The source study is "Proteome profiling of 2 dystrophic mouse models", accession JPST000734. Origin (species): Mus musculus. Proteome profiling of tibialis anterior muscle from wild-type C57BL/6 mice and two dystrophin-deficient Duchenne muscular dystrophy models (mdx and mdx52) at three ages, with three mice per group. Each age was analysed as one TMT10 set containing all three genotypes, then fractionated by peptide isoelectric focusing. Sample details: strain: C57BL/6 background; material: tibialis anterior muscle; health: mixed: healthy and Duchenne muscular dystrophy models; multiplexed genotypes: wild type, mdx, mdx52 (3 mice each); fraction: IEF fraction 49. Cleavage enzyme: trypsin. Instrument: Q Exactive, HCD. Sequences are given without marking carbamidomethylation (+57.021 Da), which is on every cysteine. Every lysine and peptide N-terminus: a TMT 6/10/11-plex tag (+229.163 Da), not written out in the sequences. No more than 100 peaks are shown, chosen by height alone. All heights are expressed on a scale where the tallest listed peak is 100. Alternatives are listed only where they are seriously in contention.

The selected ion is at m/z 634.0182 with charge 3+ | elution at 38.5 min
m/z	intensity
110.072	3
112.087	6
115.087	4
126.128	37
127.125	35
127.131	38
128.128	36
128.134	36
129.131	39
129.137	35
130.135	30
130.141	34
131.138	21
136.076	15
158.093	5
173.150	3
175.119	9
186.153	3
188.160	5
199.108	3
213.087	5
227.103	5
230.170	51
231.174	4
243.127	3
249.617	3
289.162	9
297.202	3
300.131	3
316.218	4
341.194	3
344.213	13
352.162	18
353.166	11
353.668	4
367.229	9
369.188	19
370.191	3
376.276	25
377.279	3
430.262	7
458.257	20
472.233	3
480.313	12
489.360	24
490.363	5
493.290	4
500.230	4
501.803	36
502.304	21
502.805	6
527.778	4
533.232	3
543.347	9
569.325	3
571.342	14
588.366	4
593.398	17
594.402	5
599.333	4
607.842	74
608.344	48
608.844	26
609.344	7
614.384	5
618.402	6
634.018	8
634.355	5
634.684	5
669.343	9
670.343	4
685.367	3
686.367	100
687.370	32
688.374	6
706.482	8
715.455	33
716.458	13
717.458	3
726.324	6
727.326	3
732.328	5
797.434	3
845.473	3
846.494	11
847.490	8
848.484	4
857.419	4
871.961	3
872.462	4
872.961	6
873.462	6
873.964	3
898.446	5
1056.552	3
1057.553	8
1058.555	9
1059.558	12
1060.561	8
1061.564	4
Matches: {"NNLDPDRMPEIK": 0.99}
Modified residues: only the fixed ones; Molecular formula: C76[13C]8H140N20[15N]2O25S; Calculated monoisotopic mass: 1899.0290 Da; Error: +2.0 ppm; Matched intensity: 80%; Backbone bonds with an ion: 10 of 11; Residues the ladder does not order: P5-D6
Fragment assignments:
* 112.087 = imm(R-NH3)
* 126.128 = tag reporter
* 127.125 = tag reporter
* 127.131 = tag reporter
* 128.128 = tag reporter
* 128.134 = tag reporter
* 129.131 = tag reporter
* 129.137 = tag reporter
* 130.135 = tag reporter
* 130.141 = tag reporter
* 131.138 = tag reporter
* 199.108 = internal PE-CO
* 213.087 = internal DP
* 227.103 = internal PE
* 230.170 = intact tag
* 231.174 = intact tag isotope
* 316.218 = a1+
* 344.213 = b1+
* 369.188 = internal PDR
* 370.191 = internal PDR isotope
* 376.276 = y1+
* 377.279 = y1+ isotope
* 430.262 = a2+
* 458.257 = b2+
* 489.360 = y2+
* 490.363 = y2+ isotope
* 493.290 = y6-NH3++
* 500.230 = internal PDRM
* 501.803 = y6++
* 502.304 = y6++ isotope
* 502.805 = y6++ 2nd isotope
* 527.778 = b7++
* 543.347 = a3+
* 571.342 = b3+
* 599.333 = y8-NH3++
* 607.842 = y8++
* 608.344 = y8++ isotope
* 608.844 = y8++ 2nd isotope
* 609.344 = y8++ 3rd isotope
* 618.402 = y3+
* 634.018 = prec+++
* 634.355 = prec+++ isotope
* 634.684 = prec+++ 2nd isotope
* 669.343 = b4-NH3+
* 670.343 = b4-NH3+ isotope
* 686.367 = b4+
* 687.370 = b4+ isotope
* 688.374 = b4+ 2nd isotope
* 715.455 = y4+
* 716.458 = y4+ isotope
* 717.458 = y4+ 2nd isotope
* 726.324 = internal PDRMPE
* 727.326 = internal PDRMPE isotope
* 846.494 = y5+
* 847.490 = y5+ isotope
* 898.446 = b6+